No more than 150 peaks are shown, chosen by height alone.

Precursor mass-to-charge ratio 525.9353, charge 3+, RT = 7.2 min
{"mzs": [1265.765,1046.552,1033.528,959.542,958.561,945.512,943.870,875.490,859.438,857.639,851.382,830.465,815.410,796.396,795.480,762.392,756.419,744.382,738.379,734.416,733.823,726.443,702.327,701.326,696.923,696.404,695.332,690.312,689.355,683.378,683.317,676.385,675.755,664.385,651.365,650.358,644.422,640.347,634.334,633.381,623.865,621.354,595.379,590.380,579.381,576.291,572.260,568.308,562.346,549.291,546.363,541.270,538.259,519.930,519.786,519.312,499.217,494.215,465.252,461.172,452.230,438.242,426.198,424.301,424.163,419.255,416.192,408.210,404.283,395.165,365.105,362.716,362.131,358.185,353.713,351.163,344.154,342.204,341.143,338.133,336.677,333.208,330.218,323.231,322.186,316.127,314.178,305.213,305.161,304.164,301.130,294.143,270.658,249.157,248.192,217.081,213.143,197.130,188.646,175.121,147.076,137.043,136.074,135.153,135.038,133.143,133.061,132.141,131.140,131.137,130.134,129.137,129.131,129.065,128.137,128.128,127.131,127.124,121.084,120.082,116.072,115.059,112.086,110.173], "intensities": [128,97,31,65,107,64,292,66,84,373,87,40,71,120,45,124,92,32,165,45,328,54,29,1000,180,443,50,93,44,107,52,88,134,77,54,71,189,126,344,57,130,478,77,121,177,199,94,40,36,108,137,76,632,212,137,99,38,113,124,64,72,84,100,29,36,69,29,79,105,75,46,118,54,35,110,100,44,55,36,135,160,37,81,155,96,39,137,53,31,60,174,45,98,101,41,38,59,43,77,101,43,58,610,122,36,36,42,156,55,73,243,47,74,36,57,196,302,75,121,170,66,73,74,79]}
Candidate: [TMTpro]-VDDQIYSEFR - secure, 99%
Molecular formula: C64[13C]7H107N15[15N]2O23
Precursor error: -3.8 ppm
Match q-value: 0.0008
Protein: Protein PBDC1 (PBDC1, Q9BVG4)
Protein's organism: Homo sapiens
Neutral mass: 1574.784 Da
Order not fixed by the main ion series: S7-E8
Peak assignments: imm(R-17) 112.086, imm(F) 120.082, reporter 127.124, reporter 127.131, reporter 128.128, reporter 128.137, reporter 129.131, reporter 129.137, reporter 130.134, reporter 131.137, reporter 131.140, reporter 132.141, reporter 133.143, reporter 135.153, imm(Y) 136.074, y1 175.121, y2-17 305.161, intact tag 305.213, y2 322.186, y5^2 351.163, b1 404.283, b2 519.312, p-18^3 519.930, y4 538.259, b3 634.334, y5-18 683.317, y5 701.326, y5 M+1 702.327, b4-18 744.382, b4 762.392, y6-18 796.396, b5 875.490

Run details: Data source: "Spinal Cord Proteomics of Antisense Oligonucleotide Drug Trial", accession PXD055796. Species sampled: Homo sapiens. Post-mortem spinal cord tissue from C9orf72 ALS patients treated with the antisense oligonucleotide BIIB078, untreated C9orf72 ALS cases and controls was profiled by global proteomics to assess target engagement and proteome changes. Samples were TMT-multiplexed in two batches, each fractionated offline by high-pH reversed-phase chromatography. Experimental condition: run type: fraction series; material: spinal cord tissue; extract: high-pH reversed-phase peptide fraction; fraction: 49. Digestion protease: trypsin. Measured on Orbitrap Astral (HCD).